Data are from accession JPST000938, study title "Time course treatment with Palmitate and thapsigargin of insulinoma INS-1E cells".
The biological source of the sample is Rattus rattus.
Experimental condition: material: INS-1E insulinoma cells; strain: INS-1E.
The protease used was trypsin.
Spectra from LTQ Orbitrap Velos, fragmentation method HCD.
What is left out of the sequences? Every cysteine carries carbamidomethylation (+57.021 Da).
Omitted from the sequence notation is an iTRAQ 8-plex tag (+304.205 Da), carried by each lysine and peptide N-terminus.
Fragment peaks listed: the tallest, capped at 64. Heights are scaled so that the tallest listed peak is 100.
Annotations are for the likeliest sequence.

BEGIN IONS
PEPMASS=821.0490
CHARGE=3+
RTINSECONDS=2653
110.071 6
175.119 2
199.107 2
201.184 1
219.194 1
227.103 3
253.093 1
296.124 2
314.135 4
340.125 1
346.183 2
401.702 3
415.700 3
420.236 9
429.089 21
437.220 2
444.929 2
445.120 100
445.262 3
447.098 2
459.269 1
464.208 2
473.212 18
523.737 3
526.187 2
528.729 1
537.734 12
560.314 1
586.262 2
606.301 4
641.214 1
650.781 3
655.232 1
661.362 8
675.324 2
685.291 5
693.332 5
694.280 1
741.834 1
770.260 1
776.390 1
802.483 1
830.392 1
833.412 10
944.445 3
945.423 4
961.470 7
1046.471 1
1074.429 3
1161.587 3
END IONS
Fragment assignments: Imm-H = 110.071; y1 = 175.119; internal-EP-CO = 199.107; internal-EP = 227.103; internal-HD = 253.093; internal-PES-H2O = 296.124; internal-PES = 314.135; internal-SHD = 340.125; y3 = 346.183; b5++ = 415.700; b1 = 420.236; y4 = 459.269; b6-H2O++ = 464.208; b6++ = 473.212; b7-H2O++ = 528.729; b7++ = 537.734; y5 = 560.314; b8++ = 586.262; b3 = 606.301; b9++ = 650.781; y6 = 661.362; b4-H2O = 675.324; b10-H2O++ = 685.291; b4 = 693.332; b11-H2O++ = 741.834; y7 = 776.390; b5 = 830.392; y8 = 833.412; y9-NH3 = 944.445; b6 = 945.423; y9 = 961.470; y11 = 1161.587
Candidate sequences:
1. DGESHDEPESLQGDTTLGNR 99%
Chemical formula: C92[13C]7H157N30[15N]O42
Calculated mass: 2460.1308 Da
Error: -2.3 ppm
Cleavages seen: 16 of 19
Stretches of unproven order: G2-E3, S10-L11, G18-N19